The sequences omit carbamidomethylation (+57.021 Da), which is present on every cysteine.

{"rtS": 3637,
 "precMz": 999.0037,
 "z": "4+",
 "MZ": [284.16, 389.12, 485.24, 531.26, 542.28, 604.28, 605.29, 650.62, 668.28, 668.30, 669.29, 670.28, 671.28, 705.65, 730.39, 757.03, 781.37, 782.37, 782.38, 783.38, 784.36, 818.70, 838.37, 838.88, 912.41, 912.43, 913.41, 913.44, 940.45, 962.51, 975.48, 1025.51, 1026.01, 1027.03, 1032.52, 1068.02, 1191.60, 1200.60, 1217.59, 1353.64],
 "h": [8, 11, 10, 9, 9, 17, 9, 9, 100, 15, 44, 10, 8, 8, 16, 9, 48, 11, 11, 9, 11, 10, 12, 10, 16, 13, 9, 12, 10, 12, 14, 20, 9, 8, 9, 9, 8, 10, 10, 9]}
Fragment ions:
668.28 → y5
781.37 → y6 +I
912.41 → y7 +M
1025.51 → y8 +L
389.12 → b3 +EMQ
1353.64 → a15
975.48 → b22++ or a11
782.37 → y6 isotope
Candidates, best first:
#1 EMQSEAGAAGALHGALAAGAIATTFTASQGLLLMIPNM(ox)YK (prob. 60%)
Neutral mass: 3991.986 Da

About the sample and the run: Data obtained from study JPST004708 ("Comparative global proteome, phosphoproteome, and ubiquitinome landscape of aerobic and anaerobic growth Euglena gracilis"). Source organism: Euglena gracilis. Experimental condition: strain: NIES-48; material: cells; treatment: anaerobic (sealed, dark, no shaking, 2 days); medium: nitrogen-free modified Cramer-Myers medium pH 3.5; extract: K-epsilon-GG ubiquitin remnant peptide enrichment; method: timsTOF HT, 60 min gradient, DDA. Protease used: trypsin. Fragment tolerance: 0.5 m/z.